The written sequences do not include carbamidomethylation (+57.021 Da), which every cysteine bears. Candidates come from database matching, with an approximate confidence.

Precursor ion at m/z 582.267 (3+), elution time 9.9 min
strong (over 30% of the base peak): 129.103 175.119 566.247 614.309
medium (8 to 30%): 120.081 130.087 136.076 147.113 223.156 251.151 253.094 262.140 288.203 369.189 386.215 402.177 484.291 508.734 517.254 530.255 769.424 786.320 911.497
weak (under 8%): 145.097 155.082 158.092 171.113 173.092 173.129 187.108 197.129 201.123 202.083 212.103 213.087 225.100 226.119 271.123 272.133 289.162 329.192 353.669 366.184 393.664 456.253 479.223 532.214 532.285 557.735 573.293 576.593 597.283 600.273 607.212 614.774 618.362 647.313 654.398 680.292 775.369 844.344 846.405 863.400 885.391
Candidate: MREDRDVNDPMPNR
ID confidence: 0.99
Formula: C68H113N25O25S2
Calculated monoisotopic mass: 1743.7781 Da
Bond coverage: 8 of 13
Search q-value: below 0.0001
Observed mass: 1743.779 Da
Residues the ladder does not order: M1-D4, R5-D6, V7-N8
Annotated peaks: 158.092 (y1-NH3); 175.119 (y1); 212.103 (int. PN); 213.087 (int. DP); 271.123 (b2-NH3); 272.133 (y2-NH3); 289.162 (y2); 369.189 (y3-NH3); 386.215 (y3); 393.664 (b6-NH3 2+); 402.177 (b6 2+); 508.734 (b8 2+); 517.254 (y4); 532.214 (b4); 557.735 (b9-NH3 2+); 566.247 (b9 2+); 576.593 (p-NH3 3+); 597.283 (y5-NH3); 614.309 (y5); 614.774 (b10 2+); 680.292 (b11 2+); 786.320 (b6-NH3); 885.391 (b7-NH3)

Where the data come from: Taxonomy: Homo sapiens. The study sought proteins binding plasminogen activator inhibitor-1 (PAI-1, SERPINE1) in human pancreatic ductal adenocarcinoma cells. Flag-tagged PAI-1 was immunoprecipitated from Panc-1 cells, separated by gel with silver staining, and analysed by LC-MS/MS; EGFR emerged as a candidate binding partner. The sample: strain: Panc-1; material: pancreatic ductal adenocarcinoma cells; treatment: pull-down with bait Flag-PAI-1; extract: anti-Flag immunoprecipitate. Cleaved with trypsin. Acquisition details: instrument Q Exactive Plus, fragmentation HCD.